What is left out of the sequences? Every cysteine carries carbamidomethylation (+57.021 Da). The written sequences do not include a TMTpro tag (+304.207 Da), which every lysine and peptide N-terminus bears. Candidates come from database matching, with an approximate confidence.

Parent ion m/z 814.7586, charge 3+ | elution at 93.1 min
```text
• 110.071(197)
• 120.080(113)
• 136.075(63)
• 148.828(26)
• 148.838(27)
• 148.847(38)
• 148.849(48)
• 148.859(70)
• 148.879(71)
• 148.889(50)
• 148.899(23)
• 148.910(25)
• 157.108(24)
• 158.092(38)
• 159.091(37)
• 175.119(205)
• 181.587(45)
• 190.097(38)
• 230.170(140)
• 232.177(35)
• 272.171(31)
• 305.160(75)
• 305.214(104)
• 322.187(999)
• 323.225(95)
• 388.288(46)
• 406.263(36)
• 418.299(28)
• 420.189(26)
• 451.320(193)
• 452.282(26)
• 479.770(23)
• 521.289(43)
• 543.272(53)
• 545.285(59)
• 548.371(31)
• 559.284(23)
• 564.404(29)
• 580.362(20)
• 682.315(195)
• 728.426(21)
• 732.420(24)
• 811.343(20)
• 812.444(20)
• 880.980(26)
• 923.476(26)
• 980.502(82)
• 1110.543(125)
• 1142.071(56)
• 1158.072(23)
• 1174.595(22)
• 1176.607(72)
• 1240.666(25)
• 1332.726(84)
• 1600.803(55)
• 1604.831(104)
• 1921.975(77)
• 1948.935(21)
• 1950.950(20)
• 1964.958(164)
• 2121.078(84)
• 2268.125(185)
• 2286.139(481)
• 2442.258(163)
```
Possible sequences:
1) TDLEKDIISDTSGDFR with a sodium ion in place of a proton (+21.982 Da); the site is not settled | 0.40
2) none of these | 0.60
Fragment ions: y2 at 322.187, y1 at 175.119, y6 at 682.315, parent at 2442.258, y10 at 1110.543, imm(F) at 120.080, cleaved tag at 305.214, b14 at 2121.078, b6 at 1332.726, y14 at 1921.975, y2-NH3 at 305.160, b2 at 521.289, y1-NH3 at 158.092, b1 at 406.263, b10++ at 880.980, y3-NH3 at 420.189, y1-H2O at 157.108, int DLE[+21.9819]K at 812.444

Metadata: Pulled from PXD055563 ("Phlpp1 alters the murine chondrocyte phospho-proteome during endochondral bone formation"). Species sampled: Mus musculus. Sample conditions: material: chondrocytes; extract: total protein (unenriched); fraction: 07. Protease used: trypsin. Data acquired on Orbitrap Fusion Lumos.